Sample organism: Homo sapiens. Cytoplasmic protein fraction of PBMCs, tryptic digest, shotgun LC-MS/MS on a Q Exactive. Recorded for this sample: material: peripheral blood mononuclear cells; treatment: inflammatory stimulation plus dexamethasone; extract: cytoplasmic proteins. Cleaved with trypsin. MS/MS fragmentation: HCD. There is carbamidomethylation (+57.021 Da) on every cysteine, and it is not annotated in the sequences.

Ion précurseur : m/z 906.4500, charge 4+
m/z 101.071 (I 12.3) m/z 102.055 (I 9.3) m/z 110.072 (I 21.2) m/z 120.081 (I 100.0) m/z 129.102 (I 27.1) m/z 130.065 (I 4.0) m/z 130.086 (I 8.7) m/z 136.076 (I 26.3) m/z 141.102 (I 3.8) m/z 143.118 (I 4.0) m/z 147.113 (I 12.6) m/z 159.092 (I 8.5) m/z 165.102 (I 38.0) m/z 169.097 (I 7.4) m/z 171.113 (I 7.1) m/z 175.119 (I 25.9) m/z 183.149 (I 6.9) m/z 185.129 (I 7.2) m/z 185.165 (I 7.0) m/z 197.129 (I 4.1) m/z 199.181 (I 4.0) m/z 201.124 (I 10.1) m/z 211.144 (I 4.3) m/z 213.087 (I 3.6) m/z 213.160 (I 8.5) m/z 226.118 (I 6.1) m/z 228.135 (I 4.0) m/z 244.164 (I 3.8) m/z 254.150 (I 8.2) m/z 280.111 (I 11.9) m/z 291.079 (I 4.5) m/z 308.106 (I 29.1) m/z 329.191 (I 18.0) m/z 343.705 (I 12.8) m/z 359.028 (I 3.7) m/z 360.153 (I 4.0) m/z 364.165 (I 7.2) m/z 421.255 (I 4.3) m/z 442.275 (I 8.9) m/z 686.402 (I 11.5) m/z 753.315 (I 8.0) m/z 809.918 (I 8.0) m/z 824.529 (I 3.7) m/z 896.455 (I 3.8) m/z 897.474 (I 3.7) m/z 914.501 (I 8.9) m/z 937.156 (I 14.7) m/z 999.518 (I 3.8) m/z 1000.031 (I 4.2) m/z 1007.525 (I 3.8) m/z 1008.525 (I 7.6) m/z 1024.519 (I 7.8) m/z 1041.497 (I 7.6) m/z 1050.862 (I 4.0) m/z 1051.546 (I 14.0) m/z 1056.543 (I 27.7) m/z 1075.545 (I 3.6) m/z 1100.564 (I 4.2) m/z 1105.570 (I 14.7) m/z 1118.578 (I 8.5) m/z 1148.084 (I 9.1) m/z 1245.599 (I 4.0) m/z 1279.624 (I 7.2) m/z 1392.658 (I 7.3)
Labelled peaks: 175.119 y1 +R, 686.402 y6, 343.705 y6 2+, 809.918 y14 2+, 1007.525 y18 2+, 1148.084 y21 2+ +PPS, 1056.543 y28 3+, 1105.570 y29 3+ +F, 308.106 b2 +FC, 914.501 y16-H2O 2+, 280.111 a2, 141.102 int. PA-CO, 143.118 int. AV-CO, 169.097 int. PA, 171.113 int. AV, 185.129 int. AL, 228.135 int. VQ, 360.153 int. PFD, 101.071 immonium Q, 102.055 immonium E, 110.072 immonium H, 120.081 immonium F
Suggested sequence: FCFPFDVEREPPSPAVQHFTFALTDLAGNRR as its M+1 isotope
Confidence: 60%
Lower-ranked matches: another sequence or form - 40%